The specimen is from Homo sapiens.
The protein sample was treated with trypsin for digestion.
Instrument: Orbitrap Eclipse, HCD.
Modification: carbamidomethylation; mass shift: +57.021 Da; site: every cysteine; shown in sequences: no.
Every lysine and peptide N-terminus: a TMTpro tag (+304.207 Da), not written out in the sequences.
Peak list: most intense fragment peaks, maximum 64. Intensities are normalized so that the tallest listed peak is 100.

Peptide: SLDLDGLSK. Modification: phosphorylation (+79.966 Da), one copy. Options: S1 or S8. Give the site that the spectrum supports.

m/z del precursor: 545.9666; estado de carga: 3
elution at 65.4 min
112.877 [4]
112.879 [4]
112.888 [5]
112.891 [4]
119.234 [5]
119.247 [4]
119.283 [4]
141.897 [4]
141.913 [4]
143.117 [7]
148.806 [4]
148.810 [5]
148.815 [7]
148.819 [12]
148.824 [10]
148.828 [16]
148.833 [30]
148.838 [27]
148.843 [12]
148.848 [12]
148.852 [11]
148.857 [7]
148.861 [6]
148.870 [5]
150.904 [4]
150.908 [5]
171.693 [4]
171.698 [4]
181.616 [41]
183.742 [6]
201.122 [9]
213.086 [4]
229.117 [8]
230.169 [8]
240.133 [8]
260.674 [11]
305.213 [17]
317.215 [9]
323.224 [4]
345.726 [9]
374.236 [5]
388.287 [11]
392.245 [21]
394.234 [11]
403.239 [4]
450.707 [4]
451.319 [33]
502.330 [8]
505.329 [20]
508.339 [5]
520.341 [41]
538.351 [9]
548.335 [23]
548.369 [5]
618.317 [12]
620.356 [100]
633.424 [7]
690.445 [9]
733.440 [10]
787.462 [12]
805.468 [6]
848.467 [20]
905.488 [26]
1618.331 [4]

The site is S8, and the peptide is written SLDLDGLS[+79.9663]K. The fragment evidence, b1 at 392.245, b3 at 620.356 and b6 at 905.488, agrees with S8 but not with S1.

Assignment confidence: 99%
Peak assignments: 451.319: y1 | 618.317: y2 | 392.245: b1 | 505.329: b2 | 620.356: b3 | 733.440: b4 | 848.467: b5 | 905.488: b6 | 520.341: y2-H3PO4 | 260.674: y2-H3PO4 2+ | 633.424: y3-H3PO4 | 317.215: y3-H3PO4 2+ | 690.445: y4-H3PO4 | 345.726: y4-H3PO4 2+ | 805.468: y5-H3PO4 | 403.239: y5-H3PO4 2+ | 201.122: internal LD-CO | 229.117: internal LD | 305.213: cleaved tag